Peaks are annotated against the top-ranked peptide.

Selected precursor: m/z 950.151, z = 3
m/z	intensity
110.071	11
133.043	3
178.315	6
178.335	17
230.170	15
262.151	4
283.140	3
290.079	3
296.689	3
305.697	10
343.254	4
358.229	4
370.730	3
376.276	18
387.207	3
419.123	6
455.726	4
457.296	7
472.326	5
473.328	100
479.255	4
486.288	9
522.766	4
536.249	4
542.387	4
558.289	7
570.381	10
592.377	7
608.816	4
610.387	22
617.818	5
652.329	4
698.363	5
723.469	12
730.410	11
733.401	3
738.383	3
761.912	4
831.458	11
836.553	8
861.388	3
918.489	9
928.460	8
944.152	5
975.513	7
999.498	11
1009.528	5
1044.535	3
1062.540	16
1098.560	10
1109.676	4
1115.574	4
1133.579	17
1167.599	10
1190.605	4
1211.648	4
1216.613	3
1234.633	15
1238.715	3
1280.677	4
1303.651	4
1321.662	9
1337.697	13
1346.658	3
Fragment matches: 110.07 is immonium H | 133.04 is immonium C(cam) | 230.17 is intact tag | 290.08 is int. C(cam)E | 305.70 is y3(2+) | 343.25 is b1 | 376.28 is y1 | 387.21 is int. C(cam)LL | 419.12 is int. C(cam)EE | 457.30 is b2 | 473.33 is y2 | 542.39 is a3 | 570.38 is b3 | 592.38 is y3-18 | 610.39 is y3 | 723.47 is y4 | 730.41 is b4 | 831.46 is b5 | 836.55 is y5 | 918.49 is b6 | 928.46 is y14-18(2+) | 944.15 is parent-18(3+) | 975.51 is b7 | 1044.54 is b8-18 | 1062.54 is b8 | 1109.68 is y7 | 1115.57 is b9-18 | 1133.58 is b9 | 1216.61 is b10-18 | 1234.63 is b10 | 1238.72 is y8 | 1303.65 is b11-18 | 1321.66 is b11
Leading candidate: (tmt)-LNIC(cam)TSGSATSC(cam)EEC(cam)LLIHPK(tmt), almost certain
Elemental formula: C114[13C]8H204N30[15N]2O39S3
Calculated mass: 2847.4335 Da
Intensity explained: 69%
Cleavages seen: 18 of 20
Neutral mass: 2847.431 Da
Cleavage: one end was not made by the enzyme
Order not shown by the fragments: C12-E13, C15-L16

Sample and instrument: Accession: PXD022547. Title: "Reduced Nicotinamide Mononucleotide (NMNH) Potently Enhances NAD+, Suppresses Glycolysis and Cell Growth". Sample: Homo sapiens. Digestion protease: trypsin. Fragmentation by HCD; spectra measured on Orbitrap Fusion Lumos.